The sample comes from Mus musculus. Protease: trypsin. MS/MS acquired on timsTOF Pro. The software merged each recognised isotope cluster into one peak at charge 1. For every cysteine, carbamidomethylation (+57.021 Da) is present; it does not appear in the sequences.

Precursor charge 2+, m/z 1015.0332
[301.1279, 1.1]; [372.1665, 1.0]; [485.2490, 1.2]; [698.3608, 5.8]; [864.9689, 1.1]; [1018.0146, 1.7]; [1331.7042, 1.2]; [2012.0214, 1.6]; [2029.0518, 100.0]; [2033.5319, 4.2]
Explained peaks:
* 301.1279 = b2
* 372.1665 = b3
* 485.2490 = b4
* 698.3608 = b6
* 864.9689 = y15^2+
* 1331.7042 = y11
* 2029.0518 = prec
Peptide call: HYALNVPLYTHFTSPIR, probability 90%
Formula: C96H141N25O24; Monoisotopic mass: 2028.0581 Da; Mass error: -3.1 ppm; Backbone bonds with an ion: 4 of 16; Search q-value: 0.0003; Protein match: DIS3-like exonuclease 2 (Dis3l2, Q8CI75); Location: 686-702; Order not fixed by the main ion series: H1-Y2, N5-V6, P7-R17